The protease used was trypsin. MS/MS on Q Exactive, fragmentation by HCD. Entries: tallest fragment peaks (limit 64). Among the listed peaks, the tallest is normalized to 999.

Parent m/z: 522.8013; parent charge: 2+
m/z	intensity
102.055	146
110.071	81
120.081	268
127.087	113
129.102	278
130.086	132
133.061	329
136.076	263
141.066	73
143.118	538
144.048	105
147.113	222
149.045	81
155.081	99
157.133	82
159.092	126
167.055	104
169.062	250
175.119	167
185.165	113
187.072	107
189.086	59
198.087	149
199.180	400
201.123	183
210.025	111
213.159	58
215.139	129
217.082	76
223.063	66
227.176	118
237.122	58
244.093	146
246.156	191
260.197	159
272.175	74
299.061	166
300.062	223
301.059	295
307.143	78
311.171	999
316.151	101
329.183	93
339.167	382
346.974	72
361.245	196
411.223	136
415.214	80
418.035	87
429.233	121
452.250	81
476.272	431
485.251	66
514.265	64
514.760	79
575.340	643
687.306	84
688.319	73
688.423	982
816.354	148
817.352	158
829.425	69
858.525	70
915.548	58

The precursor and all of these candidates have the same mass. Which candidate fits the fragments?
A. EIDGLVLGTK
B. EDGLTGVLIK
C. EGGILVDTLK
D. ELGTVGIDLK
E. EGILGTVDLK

Select C (EGGILVDTLK).

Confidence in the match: very high
Fragment ions: {"688.423": "y6", "575.340": "y5", "476.272": "y4", "339.167": "b4-H2O", "129.102": "y1-H2O", "169.062": "b2-H2O", "147.113": "y1", "361.245": "y3", "260.197": "y2", "102.055": "a1", "244.093": "b3", "130.086": "y1-NH3", "429.233": "internal LVDT", "187.072": "b2", "316.151": "internal VDT", "452.250": "b5-H2O", "858.525": "y8", "915.548": "y9"}